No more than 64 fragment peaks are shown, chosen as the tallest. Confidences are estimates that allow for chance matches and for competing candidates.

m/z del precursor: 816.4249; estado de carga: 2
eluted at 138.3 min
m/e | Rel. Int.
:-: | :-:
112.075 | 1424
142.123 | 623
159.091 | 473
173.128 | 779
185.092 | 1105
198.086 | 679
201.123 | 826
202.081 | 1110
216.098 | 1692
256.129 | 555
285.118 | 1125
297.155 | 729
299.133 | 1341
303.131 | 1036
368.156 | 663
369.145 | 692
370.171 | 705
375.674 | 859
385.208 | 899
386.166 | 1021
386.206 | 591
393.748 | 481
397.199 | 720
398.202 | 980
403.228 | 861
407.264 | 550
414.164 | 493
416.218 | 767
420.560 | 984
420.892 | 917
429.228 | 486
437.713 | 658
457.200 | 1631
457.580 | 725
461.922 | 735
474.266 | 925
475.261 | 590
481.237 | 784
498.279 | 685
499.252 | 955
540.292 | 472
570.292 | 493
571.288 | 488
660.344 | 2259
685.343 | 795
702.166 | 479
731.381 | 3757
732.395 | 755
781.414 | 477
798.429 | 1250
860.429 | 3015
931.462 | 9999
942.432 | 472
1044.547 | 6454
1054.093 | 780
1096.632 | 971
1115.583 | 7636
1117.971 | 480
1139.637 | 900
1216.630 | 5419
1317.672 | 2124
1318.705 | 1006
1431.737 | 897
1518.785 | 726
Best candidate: LSNTTAIAEAWARLD (confidence 0.99)
Modifications: none
Calculated monoisotopic mass: 1630.8315 Da
Cleavages seen: 11 of 14
Neutral mass: 1630.835 Da
Residues whose order the peaks leave open: L1-S2, R13-D15
Annotation:
403.228 → y(3)
474.266 → y(4)
660.344 → y(5)
731.381 → y(6)
860.429 → y(7)
931.462 → y(8)
1044.547 → y(9)
1115.583 → y(10)
1216.630 → y(11)
1317.672 → y(12)
1431.737 → y(13)
201.123 → b(2)
416.218 → b(4)
386.206 → y(3)-NH3
297.155 → b(3)-H2O
398.202 → b(4)-H2O
499.252 → b(5)-H2O
570.292 → b(6)-H2O
173.128 → a(2)
198.086 → NT-H2O internal
202.081 → SN internal
216.098 → NT internal
285.118 → SNT-H2O internal
303.131 → SNT internal
385.208 → AIAE internal
159.091 → Imm-W

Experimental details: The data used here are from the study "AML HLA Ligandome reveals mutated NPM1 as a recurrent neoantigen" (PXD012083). Material from Homo sapiens was analysed. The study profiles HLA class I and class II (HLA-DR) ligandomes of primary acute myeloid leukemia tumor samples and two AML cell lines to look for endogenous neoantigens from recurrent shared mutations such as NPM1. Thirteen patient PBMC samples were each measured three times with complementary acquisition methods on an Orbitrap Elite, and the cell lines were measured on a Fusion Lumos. Conditions of this sample: material: peripheral blood mononuclear cells; clinical group: acute myeloid leukemia; extract: HLA-bound peptides (immunoprecipitation). Which protease was used? None; the peptides were measured undigested. The data were collected using HCD fragmentation.